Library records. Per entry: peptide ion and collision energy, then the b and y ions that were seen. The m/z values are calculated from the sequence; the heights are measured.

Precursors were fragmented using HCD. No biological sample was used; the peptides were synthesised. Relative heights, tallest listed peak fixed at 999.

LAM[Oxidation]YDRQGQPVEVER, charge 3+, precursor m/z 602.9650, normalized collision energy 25
<peaks>
- 175.119 = 77 y1
- 185.128 = 156 b2
- 332.164 = 112 b3
- 364.701 = 480 y6++
- 403.230 = 53 y3
- 532.273 = 177 y4
- 540.251 = 250 b9++
- 656.834 = 104 y11++
- 728.394 = 700 y6
- 738.365 = 421 y12++
- 811.883 = 999 y13++
- 847.402 = 115 y14++
- 1079.494 = 124 b9
</peaks>

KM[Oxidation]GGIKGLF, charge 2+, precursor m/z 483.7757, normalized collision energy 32
<peaks>
- 166.086 = 999 y1
- 252.136 = 19 b5++
- 276.138 = 174 b2
- 279.170 = 284 y2
- 316.183 = 54 b6++
- 333.159 = 21 b3
- 336.192 = 182 y3
- 344.694 = 341 b7++
- 390.181 = 50 b4
- 401.236 = 646 b8++
- 419.728 = 36 y8++
- 464.287 = 571 y4
- 503.265 = 604 b5
- 577.371 = 48 y5
- 631.360 = 425 b6
- 634.392 = 68 y6
- 688.381 = 352 b7
- 691.414 = 676 y7
- 801.465 = 130 b8
- 838.449 = 512 y8
</peaks>

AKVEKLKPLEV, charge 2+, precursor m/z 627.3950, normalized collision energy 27
<peaks>
- 118.086 = 42 y1
- 200.139 = 859 b2
- 247.129 = 104 y2
- 299.208 = 397 b3
- 428.250 = 202 b4
- 457.266 = 633 y4
- 504.334 = 323 b9++
- 527.829 = 325 y9++
- 556.345 = 159 b5
- 568.856 = 999 b10++
- 585.361 = 321 y5
- 591.876 = 327 y10++
- 669.429 = 420 b6
- 698.445 = 256 y6
- 797.524 = 540 b7
- 826.540 = 370 y7
- 955.582 = 765 y8
- 1007.661 = 353 b9
- 1054.651 = 919 y9
</peaks>